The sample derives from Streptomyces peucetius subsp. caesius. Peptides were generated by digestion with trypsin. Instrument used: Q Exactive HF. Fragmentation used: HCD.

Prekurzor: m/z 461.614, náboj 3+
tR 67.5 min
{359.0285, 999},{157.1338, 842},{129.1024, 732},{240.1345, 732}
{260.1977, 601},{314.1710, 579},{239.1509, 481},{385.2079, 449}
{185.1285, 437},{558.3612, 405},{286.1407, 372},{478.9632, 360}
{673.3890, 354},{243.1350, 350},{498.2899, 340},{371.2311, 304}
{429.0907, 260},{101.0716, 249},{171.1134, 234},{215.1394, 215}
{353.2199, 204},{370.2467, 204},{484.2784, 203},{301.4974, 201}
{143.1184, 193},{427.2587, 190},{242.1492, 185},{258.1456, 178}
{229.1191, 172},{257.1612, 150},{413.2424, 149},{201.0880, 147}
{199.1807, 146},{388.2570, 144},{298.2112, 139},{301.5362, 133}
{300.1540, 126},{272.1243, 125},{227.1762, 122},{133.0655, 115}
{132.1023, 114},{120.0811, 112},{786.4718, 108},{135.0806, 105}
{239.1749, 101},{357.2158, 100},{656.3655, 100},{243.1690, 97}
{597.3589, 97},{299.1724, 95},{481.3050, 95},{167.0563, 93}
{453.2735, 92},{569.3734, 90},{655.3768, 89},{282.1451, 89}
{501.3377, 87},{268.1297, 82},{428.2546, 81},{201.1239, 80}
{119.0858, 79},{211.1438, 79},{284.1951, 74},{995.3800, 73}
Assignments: 157.1338 = a2; 260.1977 = y2; 314.1710 = IEA internal; 385.2079 = VIDG internal; 185.1285 = b2; 558.3612 = y5; 286.1407 = IDG internal; 673.3890 = y6; 498.2899 = b5; 371.2311 = y3-NH3; 101.0716 = immonium Q; 370.2467 = y3-H2O; 427.2587 = b4; 413.2424 = IEAV internal; 388.2570 = y3; 298.2112 = b3; 300.1540 = EAV internal; 132.1023 = y1; 786.4718 = y7; 656.3655 = y6-NH3; 243.1690 = y2-NH3; 597.3589 = b6; 299.1724 = GLQ internal; 655.3768 = y6-H2O; 282.1451 = EAV-H2O internal; 501.3377 = y4; 284.1951 = AVI internal
Call: ALIEAVIDGLQKL
Estimated confidence: 0.99
Modified residues: none | Chemical formula: C63H111N15O19 | From protein: DUF742 domain-containing protein (OGH68_12050, A0ABY6I587) | Location: 107-119 | Organism: Streptomyces peucetius | Observed mass: 1381.820 Da | Stretches of unproven order: A1-L2